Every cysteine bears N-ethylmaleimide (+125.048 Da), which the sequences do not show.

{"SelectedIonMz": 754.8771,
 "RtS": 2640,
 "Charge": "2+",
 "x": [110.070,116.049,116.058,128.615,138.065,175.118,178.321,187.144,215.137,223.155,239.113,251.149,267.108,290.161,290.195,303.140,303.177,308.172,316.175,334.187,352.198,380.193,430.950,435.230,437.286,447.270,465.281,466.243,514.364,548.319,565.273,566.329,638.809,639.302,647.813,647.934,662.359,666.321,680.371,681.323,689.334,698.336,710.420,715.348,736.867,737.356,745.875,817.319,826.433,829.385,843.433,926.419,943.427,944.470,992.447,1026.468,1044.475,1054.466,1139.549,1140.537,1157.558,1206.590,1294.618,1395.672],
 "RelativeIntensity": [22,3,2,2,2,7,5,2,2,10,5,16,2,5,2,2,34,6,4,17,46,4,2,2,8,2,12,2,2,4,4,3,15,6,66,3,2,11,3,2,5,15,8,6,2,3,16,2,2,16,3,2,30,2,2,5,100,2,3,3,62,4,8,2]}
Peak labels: 1044.475 y9+; 647.813 y11++; 1157.558 y10+; 352.198 b3+; 303.177 y3+; 943.427 y8+; 110.070 immonium H; 334.187 b3-H2O+; 251.149 HL internal; 829.385 y7+; 745.875 p-H2O++; 638.809 y11-H2O++; 698.336 y12++; 465.281 b4+; 666.321 y6+; 223.155 HL-CO internal; 1294.618 y11+; 437.286 a4+; 175.118 y1+; 639.302 y11-NH3++; 239.113 TH internal; 689.334 y12-H2O++; 1026.468 y9-H2O+; 565.273 y5+; 548.319 b5-H2O+; 566.329 b5+; 1139.549 y10-H2O+; 1140.537 y10-NH3+; 680.371 b6+; 843.433 b7+; 662.359 b6-H2O+; 187.144 a2+; 215.137 b2+; 1395.672 y12+; 447.270 b4-H2O+; 466.243 HLTN internal
Best match: LTHLTNYTFDGAR
Reliability: confident, 99%
Modifications: none
Error: -1.5 ppm
Share of listed intensity explained: 87%
Backbone bonds with an ion: 10 of 12
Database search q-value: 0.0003

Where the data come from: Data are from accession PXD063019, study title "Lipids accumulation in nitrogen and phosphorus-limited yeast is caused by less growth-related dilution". The study's record names Yarrowia lipolytica and Rhodotorula toruloides. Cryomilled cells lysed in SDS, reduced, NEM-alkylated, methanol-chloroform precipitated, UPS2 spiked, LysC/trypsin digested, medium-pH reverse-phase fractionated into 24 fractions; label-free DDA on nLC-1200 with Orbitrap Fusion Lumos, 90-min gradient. Sample details: strain: IFO0880; material: cells; method: label-free data-dependent acquisition, Orbitrap Fusion Lumos. enzyme=trypsin. Fragmentation by HCD.